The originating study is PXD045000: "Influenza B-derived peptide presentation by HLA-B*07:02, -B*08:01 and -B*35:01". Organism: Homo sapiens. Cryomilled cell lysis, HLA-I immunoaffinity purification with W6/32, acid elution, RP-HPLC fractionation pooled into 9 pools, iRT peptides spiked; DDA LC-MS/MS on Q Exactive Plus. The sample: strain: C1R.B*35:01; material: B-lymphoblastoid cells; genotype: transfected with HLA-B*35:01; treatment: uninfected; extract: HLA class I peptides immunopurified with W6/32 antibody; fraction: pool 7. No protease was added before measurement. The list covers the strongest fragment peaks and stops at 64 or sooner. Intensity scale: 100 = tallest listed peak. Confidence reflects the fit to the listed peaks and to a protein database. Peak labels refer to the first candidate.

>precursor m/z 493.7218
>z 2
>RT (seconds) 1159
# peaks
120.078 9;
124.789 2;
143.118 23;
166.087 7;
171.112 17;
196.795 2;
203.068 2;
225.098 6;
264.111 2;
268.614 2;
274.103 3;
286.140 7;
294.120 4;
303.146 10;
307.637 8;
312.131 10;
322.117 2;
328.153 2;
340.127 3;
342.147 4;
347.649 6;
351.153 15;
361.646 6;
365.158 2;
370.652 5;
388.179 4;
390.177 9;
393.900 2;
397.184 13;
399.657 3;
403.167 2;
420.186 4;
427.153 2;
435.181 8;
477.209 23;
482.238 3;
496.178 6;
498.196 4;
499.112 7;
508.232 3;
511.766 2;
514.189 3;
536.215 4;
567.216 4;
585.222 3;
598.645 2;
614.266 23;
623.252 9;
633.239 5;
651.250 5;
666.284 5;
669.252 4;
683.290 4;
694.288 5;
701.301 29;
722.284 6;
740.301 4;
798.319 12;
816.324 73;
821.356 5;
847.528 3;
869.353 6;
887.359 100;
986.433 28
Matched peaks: 166.087 [y1]; 303.146 [y2]; 390.177 [y3]; 477.209 [y4]; 614.266 [y5]; 307.637 [y5^2]; 701.301 [y6]; 351.153 [y6^2]; 816.324 [y7]; 887.359 [y8]; 171.112 [b2]; 286.140 [b3]; 821.356 [b8]; 683.290 [y6-H2O]; 342.147 [y6-H2O^2]; 798.319 [y7-H2O]; 399.657 [y7-H2O^2]; 869.353 [y8-H2O]; 435.181 [y8-H2O^2]; 666.284 [b7-H2O]; 143.118 [a2]; 986.433 [precursor]; 203.068 [internal DS]; 225.098 [internal SH]; 274.103 [internal ADS]; 294.120 [internal SHS-H2O]; 312.131 [internal SHS]; 322.117 [internal DSH-H2O]; 340.127 [internal DSH]; 120.078 [imm. F]
Candidate peptides: {"VADSHSSHF": 0.99}
Mods: none
Chemical formula: C42H59N13O15
Mass error: +3.7 ppm
Cleavages seen: 8 of 8
Source protein: E3 ubiquitin-protein ligase RNF19A (RNF19A, Q9NV58)
Organism: Homo sapiens
Order taken from the database: none